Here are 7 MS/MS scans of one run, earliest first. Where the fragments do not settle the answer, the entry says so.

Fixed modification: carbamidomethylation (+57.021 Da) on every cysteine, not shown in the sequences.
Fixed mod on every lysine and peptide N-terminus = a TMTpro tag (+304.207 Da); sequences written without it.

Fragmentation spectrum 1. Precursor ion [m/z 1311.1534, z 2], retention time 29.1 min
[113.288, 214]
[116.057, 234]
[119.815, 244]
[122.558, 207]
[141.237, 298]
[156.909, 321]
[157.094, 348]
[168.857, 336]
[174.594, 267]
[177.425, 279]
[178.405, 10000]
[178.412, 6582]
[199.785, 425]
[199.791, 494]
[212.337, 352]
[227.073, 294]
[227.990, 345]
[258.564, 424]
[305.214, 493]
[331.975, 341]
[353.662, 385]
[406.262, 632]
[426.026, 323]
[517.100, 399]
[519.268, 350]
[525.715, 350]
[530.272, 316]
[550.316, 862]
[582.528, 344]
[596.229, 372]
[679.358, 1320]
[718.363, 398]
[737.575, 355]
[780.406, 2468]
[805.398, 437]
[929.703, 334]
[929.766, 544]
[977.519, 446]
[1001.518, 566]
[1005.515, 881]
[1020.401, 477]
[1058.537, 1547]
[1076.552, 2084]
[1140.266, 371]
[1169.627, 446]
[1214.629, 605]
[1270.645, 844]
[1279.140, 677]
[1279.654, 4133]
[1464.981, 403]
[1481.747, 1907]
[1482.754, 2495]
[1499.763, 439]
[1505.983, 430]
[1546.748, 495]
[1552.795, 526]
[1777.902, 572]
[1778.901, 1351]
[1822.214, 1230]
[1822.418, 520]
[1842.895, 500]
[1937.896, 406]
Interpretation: TGSETPQAPM(+15.99)SGVGPVSGGPGGFGR(+14.02), 0.35; else anything else, 0.65
Marked peaks:
718.363 y8
805.398 y9 +S
1001.518 y11 +PV
1058.537 y12 +G
1214.629 y14 +GV
406.262 b1 +T
550.316 b3 +GS
679.358 b4 +E
780.406 b5 +T
1005.515 b7 +PQ
1076.552 b8 +A
1481.747 y17-CH4SO
1552.795 y18-CH4SO
1777.902 y20-CH4SO
1499.763 b13-CH4SO
1546.748 b13-NH3
977.519 a7
305.214 whole tag
1482.754 y17-CH4SO iso1

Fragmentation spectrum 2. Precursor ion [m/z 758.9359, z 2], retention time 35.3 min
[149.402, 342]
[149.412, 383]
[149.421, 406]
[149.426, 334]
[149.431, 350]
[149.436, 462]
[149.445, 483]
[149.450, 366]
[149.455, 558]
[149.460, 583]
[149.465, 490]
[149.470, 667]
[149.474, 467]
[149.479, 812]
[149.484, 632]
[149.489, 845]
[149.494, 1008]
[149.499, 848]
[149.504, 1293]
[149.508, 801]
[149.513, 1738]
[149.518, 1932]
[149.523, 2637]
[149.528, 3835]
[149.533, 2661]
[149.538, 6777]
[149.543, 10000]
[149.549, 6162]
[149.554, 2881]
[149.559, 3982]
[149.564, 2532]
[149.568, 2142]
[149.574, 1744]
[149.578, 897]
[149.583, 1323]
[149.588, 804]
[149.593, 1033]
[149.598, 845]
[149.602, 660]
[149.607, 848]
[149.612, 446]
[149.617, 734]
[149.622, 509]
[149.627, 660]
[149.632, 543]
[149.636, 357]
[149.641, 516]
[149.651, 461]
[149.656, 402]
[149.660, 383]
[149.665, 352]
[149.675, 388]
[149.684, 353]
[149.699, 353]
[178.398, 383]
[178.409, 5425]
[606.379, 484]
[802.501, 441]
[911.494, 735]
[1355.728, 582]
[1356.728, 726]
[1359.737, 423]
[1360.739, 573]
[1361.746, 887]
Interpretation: no confident match

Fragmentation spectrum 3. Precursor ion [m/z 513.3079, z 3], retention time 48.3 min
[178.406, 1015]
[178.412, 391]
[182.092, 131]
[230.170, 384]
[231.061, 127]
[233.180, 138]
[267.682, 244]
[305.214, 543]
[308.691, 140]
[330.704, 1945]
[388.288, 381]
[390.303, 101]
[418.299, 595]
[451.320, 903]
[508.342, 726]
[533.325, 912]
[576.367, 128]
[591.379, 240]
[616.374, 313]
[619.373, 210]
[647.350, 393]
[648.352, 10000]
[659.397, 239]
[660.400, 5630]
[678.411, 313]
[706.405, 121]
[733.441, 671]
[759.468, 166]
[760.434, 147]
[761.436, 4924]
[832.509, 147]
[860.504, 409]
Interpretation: LDDLVST(-18.01)GK, 0.70; else LDDLVS(-18.01)TGK, 0.20
Same sequence; the site is what is uncertain.
Marked peaks, assuming the first:
451.320 y1 +K
508.342 y2 +G
591.379 y3 +T(-18.01)
678.411 y4 +S
418.299 b1 +L
533.325 b2 +D
648.352 b3 +D
761.436 b4 +L
860.504 b5 +V
660.400 y4-H2O
330.704 y4-H2O^2
759.468 y5-H2O
390.303 a1
733.441 a4
832.509 a5
231.061 DD internal
305.214 whole tag

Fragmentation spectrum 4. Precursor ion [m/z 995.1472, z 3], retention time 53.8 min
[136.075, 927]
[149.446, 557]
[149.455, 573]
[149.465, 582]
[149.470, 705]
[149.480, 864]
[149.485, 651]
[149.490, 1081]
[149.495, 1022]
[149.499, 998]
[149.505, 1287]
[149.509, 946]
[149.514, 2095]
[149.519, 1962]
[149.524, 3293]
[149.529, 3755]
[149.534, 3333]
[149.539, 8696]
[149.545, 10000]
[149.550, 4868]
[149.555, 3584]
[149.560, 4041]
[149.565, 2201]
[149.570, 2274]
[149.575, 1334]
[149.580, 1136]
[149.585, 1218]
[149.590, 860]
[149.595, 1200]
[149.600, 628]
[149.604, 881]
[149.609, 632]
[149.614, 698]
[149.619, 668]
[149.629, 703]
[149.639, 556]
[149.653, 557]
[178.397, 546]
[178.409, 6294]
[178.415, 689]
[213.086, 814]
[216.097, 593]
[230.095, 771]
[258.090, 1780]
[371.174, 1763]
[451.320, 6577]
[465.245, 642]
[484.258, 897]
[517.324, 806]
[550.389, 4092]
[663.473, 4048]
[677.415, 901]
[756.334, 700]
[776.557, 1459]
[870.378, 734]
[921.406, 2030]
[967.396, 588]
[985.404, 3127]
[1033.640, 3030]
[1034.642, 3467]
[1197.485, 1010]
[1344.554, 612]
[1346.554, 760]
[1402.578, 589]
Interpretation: CSGM(+15.99)NDPDFGYSQGNPCILVK, 0.99
Marked peaks:
451.320 y1 +K
550.389 y2 +V
663.473 y3 +L
776.557 y4 +I
1033.640 y6 +PC
517.324 y6^2
465.245 b1 +C
756.334 b4 +SGM(+15.99)
870.378 b5 +N
985.404 b6 +D
1197.485 b8 +PD
1344.554 b9 +F
921.406 b6-CH4SO
967.396 b6-H2O
371.174 PCI internal
484.258 PCIL internal
136.075 immonium Y
1034.642 y6 iso1

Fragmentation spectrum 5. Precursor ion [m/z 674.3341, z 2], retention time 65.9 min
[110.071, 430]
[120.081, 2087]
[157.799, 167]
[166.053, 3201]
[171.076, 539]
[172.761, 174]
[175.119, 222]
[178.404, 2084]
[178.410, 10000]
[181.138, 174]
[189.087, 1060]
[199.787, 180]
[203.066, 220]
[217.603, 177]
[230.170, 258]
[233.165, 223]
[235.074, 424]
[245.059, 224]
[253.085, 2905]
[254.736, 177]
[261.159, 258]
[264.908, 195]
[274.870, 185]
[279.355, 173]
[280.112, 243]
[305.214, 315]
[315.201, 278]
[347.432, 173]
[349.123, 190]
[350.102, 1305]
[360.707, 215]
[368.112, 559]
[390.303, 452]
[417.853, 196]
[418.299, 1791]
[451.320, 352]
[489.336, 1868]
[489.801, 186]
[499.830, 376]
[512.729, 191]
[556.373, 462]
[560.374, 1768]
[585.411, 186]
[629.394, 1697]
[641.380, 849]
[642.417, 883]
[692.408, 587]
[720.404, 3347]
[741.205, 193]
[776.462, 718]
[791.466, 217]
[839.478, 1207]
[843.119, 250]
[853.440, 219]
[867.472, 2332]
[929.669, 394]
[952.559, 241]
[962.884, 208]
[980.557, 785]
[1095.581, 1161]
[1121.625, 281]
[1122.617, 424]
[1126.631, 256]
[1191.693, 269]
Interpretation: LAACFLDSM(+15.99), 0.99
Marked peaks:
166.053 y1 +M(+15.99)
253.085 y2 +S
368.112 y3 +D
418.299 b1 +L
489.336 b2 +A
560.374 b3 +A
720.404 b4 +C
867.472 b5 +F
980.557 b6 +L
1095.581 b7 +D
189.087 y2-CH4SO
235.074 y2-H2O
350.102 y3-H2O
390.303 a1
692.408 a4
839.478 a5
952.559 a6
203.066 DS internal
233.165 FL-CO internal
261.159 FL internal
120.081 immonium F
305.214 whole tag

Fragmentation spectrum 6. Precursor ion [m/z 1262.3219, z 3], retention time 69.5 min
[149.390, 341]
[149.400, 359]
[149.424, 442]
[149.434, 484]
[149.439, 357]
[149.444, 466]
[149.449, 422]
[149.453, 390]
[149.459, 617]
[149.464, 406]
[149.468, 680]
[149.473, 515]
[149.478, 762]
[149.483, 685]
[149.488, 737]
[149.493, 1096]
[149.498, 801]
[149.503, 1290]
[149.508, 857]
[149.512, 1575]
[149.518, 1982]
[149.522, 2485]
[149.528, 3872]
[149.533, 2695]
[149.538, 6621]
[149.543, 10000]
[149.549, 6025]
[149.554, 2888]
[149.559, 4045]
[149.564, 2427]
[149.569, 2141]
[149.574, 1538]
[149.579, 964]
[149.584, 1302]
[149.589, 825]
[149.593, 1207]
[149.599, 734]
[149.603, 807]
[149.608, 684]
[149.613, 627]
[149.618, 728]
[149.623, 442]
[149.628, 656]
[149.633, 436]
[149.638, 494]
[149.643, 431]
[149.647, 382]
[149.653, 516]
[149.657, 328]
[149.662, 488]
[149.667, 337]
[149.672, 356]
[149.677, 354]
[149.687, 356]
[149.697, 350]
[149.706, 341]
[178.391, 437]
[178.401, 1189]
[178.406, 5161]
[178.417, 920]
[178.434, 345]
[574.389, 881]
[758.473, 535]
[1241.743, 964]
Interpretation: VGLPSPSSLVPGSSSQLSGNGNSGTSGPSGSTTSK via the M+1 peak, 0.50; else anything else, 0.50
Marked peaks:
574.389 b3 +VGL
758.473 b5 +PS
1241.743 b10

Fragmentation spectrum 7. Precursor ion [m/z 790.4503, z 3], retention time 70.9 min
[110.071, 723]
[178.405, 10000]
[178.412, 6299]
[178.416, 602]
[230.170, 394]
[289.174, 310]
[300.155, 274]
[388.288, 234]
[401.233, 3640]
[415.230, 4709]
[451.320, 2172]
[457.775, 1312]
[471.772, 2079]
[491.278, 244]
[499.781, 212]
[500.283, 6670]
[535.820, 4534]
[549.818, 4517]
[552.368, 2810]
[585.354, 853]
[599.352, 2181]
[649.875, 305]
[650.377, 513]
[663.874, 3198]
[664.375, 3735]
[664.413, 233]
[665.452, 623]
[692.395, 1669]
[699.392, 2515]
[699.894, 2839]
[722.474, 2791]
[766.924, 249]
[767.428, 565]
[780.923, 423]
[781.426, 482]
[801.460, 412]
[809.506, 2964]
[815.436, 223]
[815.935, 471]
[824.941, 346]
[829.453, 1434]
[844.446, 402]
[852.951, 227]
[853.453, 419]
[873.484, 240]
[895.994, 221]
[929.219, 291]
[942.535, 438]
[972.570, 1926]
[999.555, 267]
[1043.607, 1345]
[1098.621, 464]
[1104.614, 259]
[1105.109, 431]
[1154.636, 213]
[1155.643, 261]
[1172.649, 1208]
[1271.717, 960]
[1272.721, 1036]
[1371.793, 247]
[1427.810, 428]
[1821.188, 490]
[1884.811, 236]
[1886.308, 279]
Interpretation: Q(-17.03)LYHLGVVEAYSGLTK, 0.70; else anything else, 0.30
Marked peaks:
451.320 y1 +K
552.368 y2 +T
665.452 y3 +L
722.474 y4 +G
809.506 y5 +S
972.570 y6 +Y
1043.607 y7 +A
1172.649 y8 +E
1271.717 y9 +V
1427.810 y11 +GV
692.395 b3 +Q(-17.03)LY
829.453 b4 +H
415.230 b4^2
942.535 b5 +L
471.772 b5^2
999.555 b6 +G
500.283 b6^2
1098.621 b7 +V
549.818 b7^2
599.352 b8^2 +V
663.874 b9^2 +E
699.392 b10^2 +A
780.923 b11^2 +Y
852.951 b13^2 +SG
1154.636 y8-H2O
491.278 b6-H2O^2
815.436 b12-H2O^2
801.460 a4
300.155 VEA internal
110.071 immonium H
664.375 b9^2 iso1
699.894 b10^2 iso1
781.426 b11^2 iso1
853.453 b13^2 iso1
1155.643 y8-H2O iso1
1272.721 y9 iso1

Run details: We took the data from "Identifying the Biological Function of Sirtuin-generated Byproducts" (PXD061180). Sample organism: Homo sapiens. Recorded for this sample: strain: HCT116; material: cell lysate; extract: soluble fraction after 48-58 °C heat gradient; multiplexed treatments: water control, O-acetyl-ADP-ribose, ADP-ribose, nicotinamide, NAD, AMP (1 mM each). The sample was digested using trypsin. Recorded with HCD fragmentation (instrument: Orbitrap Fusion Lumos).